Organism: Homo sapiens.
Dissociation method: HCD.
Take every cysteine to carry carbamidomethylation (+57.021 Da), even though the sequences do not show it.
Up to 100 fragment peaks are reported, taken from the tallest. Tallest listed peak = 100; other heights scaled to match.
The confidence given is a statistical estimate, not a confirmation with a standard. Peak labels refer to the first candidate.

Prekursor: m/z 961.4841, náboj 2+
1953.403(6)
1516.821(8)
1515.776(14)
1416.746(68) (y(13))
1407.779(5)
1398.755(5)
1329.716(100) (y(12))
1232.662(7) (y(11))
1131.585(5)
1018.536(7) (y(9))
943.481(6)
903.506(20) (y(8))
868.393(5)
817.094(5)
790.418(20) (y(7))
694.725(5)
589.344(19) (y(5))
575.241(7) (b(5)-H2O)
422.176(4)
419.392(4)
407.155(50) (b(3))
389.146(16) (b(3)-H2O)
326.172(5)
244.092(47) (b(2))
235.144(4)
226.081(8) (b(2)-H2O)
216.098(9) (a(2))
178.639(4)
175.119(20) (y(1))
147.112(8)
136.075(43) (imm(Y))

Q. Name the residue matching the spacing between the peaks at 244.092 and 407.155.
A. Difference 163.063, in line with tyrosine (Y) (residue mass 163.063).

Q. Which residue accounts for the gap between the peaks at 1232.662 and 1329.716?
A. Taking the difference yields 97.054, in agreement with proline (P), residue mass 97.053.

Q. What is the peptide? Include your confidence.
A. QDYVSPTLDLSNPAVFR
Chance of being right: 99%
Alternatives: -